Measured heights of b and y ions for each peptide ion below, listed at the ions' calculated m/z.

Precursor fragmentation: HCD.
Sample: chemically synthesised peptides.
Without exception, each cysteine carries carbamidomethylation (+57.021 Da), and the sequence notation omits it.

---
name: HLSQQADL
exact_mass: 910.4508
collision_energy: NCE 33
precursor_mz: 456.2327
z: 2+
peakList:
- [132.1019, 100, "y1"]
- [233.6241, 11, "b4 2+"]
- [247.1288, 55, "y2"]
- [251.1503, 6, "b2"]
- [297.6534, 9, "b5 2+"]
- [318.1660, 3, "y3"]
- [333.1719, 3, "b6 2+"]
- [338.1823, 86, "b3"]
- [466.2408, 70, "b4"]
- [594.2994, 59, "b5"]
- [665.3365, 18, "b6"]
- [780.3635, 36, "b7"]

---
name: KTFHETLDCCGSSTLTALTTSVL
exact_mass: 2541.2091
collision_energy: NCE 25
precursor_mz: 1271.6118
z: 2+
peakList:
- [419.2500, 3, "y4"]
- [514.2772, 5, "b4"]
- [520.2977, 13, "y5"]
- [633.3818, 8, "y6"]
- [643.3198, 5, "b5"]
- [704.4189, 7, "y7"]
- [805.4666, 7, "y8"]
- [857.4516, 10, "b7"]
- [869.3822, 10, "b15 2+"]
- [919.9060, 17, "b16 2+"]
- [955.4246, 33, "b17 2+"]
- [972.4785, 17, "b8"]
- [1011.9666, 100, "b18 2+"]
- [1062.4905, 70, "b19 2+"]
- [1113.0143, 42, "b20 2+"]
- [1156.5303, 57, "b21 2+"]
- [1157.0405, 33, "y21 2+"]
- [1206.0645, 88, "b22 2+"]
- [1207.5643, 5, "y22 2+"]

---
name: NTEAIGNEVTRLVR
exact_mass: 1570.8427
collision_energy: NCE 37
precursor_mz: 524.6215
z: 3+
peakList:
- [175.1190, 29, "y1"]
- [216.0979, 22, "b2"]
- [274.1874, 3, "y2"]
- [322.7137, 1, "y5 2+"]
- [345.1405, 3, "b3"]
- [372.2480, 9, "y6 2+"]
- [387.2714, 4, "y3"]
- [416.1776, 2, "b4"]
- [436.7693, 3, "y7 2+"]
- [493.7907, 7, "y8 2+"]
- [522.3015, 87, "y9 2+"]
- [578.8435, 57, "y10 2+"]
- [614.3621, 100, "y11 2+"]
- [644.4202, 2, "y5"]
- [678.8834, 65, "y12 2+"]
- [729.4072, 7, "y13 2+"]
- [743.4886, 1, "y6"]
- [1043.5956, 3, "y9"]

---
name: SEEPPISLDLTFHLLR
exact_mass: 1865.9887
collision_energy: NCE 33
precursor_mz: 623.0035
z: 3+
peakList:
- [175.1190, 11, "y1"]
- [217.0819, 79, "b2"]
- [269.6766, 8, "y4 2+"]
- [288.2030, 7, "y2"]
- [343.2108, 5, "y5 2+"]
- [346.1245, 13, "b3"]
- [393.7347, 3, "y6 2+"]
- [401.2871, 14, "y3"]
- [443.1772, 1, "b4"]
- [450.2767, 9, "y7 2+"]
- [507.7902, 6, "y8 2+"]
- [538.3460, 19, "y4"]
- [564.3322, 6, "y9 2+"]
- [607.8482, 25, "y10 2+"]
- [664.3903, 9, "y11 2+"]
- [685.4144, 15, "y5"]
- [712.9166, 42, "y12 2+"]
- [761.4431, 100, "y13 2+"]
- [786.4621, 18, "y6"]
- [899.5461, 13, "y7"]
- [1014.5731, 18, "y8"]
- [1127.6571, 8, "y9"]
- [1214.6892, 21, "y10"]
- [1327.7732, 4, "y11"]
- [1424.8260, 6, "y12"]

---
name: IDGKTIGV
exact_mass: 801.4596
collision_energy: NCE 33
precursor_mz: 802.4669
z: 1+
peakList:
- [229.1183, 14, "b2"]
- [286.1397, 10, "b3"]
- [414.2347, 35, "b4"]
- [515.2824, 100, "b5"]
- [574.3559, 9, "y6"]
- [628.3665, 29, "b6"]
- [685.3879, 28, "b7"]
- [689.3828, 14, "y7"]

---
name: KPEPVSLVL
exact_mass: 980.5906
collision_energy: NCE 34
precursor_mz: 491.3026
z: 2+
peakList:
- [132.1019, 59, "y1"]
- [226.1550, 5, "b2"]
- [231.1703, 29, "y2"]
- [319.6790, 3, "b6 2+"]
- [355.1976, 9, "b3"]
- [376.2211, 1, "b7 2+"]
- [551.3188, 5, "b5"]
- [638.3508, 27, "b6"]
- [751.4349, 100, "b7"]
- [850.5033, 23, "b8"]

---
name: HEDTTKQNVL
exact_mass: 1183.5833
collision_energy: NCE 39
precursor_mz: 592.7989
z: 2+
peakList:
- [132.1019, 6, "y1"]
- [231.1703, 7, "y2"]
- [267.1088, 100, "b2"]
- [382.1357, 29, "b3"]
- [420.6960, 15, "b7 2+"]
- [477.7174, 25, "b8 2+"]
- [483.1834, 25, "b4"]
- [527.2516, 10, "b9 2+"]
- [584.2311, 44, "b5"]
- [601.3668, 5, "y5"]
- [712.3260, 29, "b6"]
- [840.3846, 7, "b7"]
- [954.4276, 6, "b8"]

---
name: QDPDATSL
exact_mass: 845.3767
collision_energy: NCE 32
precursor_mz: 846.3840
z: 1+
peakList:
- [219.1339, 14, "y2"]
- [244.0928, 37, "b2"]
- [456.1725, 14, "b4"]
- [527.2096, 43, "b5"]
- [603.2985, 100, "y6"]
- [628.2573, 28, "b6"]

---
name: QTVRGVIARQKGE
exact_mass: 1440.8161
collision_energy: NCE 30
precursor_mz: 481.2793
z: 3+
peakList:
- [148.0604, 67, "y1"]
- [205.0819, 49, "y2"]
- [230.1135, 7, "b2"]
- [321.1901, 7, "b6 2+"]
- [344.6905, 13, "y6 2+"]
- [401.2325, 21, "y7 2+"]
- [479.2774, 11, "y9 2+"]
- [491.3012, 8, "b9 2+"]
- [555.3306, 23, "b10 2+"]
- [606.8622, 41, "y11 2+"]
- [617.3365, 11, "y5"]
- [619.3780, 100, "b11 2+"]
- [641.3729, 21, "b6"]
- [647.8887, 49, "b12 2+"]
- [657.3860, 95, "y12 2+"]
- [688.3737, 39, "y6"]
- [801.4577, 12, "y7"]

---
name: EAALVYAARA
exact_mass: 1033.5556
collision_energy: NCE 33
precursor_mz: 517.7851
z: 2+
peakList:
- [201.0870, 16, "b2"]
- [246.1561, 2, "y2"]
- [272.1241, 26, "b3"]
- [317.1932, 6, "y3"]
- [385.2082, 8, "b4"]
- [388.2303, 19, "y4"]
- [484.2766, 1, "b5"]
- [551.2936, 100, "y5"]
- [650.3621, 73, "y6"]
- [763.4461, 29, "y7"]
- [834.4832, 22, "y8"]
- [905.5203, 2, "y9"]

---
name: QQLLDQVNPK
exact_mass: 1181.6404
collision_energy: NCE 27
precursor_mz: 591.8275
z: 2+
peakList:
- [147.1128, 6, "y1"]
- [244.1656, 50, "y2"]
- [257.1244, 21, "b2"]
- [358.2085, 28, "y3"]
- [370.2085, 8, "b3"]
- [407.2269, 4, "y7 2+"]
- [457.2769, 12, "y4"]
- [463.7689, 8, "y8 2+"]
- [483.2926, 2, "b4"]
- [585.3355, 32, "y5"]
- [598.3195, 2, "b5"]
- [700.3624, 100, "y6"]
- [813.4465, 62, "y7"]
- [926.5306, 53, "y8"]
- [939.4894, 1, "b8"]
- [1054.5891, 2, "y9"]